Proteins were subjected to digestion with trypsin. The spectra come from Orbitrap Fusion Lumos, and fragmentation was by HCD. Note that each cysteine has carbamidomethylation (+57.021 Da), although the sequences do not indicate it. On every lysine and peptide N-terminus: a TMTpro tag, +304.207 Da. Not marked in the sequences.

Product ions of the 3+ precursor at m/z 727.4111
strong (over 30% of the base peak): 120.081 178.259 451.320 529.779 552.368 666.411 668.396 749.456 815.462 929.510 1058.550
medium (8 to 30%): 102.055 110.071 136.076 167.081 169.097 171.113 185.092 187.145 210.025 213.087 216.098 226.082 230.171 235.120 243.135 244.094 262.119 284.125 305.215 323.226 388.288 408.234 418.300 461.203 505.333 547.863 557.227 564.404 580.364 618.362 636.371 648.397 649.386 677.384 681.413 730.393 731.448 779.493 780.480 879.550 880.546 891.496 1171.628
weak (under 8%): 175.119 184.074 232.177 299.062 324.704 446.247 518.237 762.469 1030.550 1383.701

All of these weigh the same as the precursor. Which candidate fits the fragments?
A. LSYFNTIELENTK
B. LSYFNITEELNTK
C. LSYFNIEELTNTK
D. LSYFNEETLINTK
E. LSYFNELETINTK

Candidate E.

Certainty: 99%
Fragment matches: E immonium (102.055) | F immonium (120.081) | Y immonium (136.076) | internal NT (216.098) | internal NE-H2O (226.082) | internal EL (243.135) | internal NE (244.094) | internal FN (262.119) | whole tag (305.215) | y3-H2O++ (324.704) | b1 (418.300) | y1 (451.320) | b2 (505.333) | y2 (552.368) | y3-H2O (648.397) | y3-NH3 (649.386) | y3 (666.411) | b3 (668.396) | y4-NH3 (762.469) | y4 (779.493) | b4 (815.462) | y5 (880.546) | b5 (929.510) | a6 (1030.550) | b6 (1058.550) | b7 (1171.628) | b9-H2O (1383.701)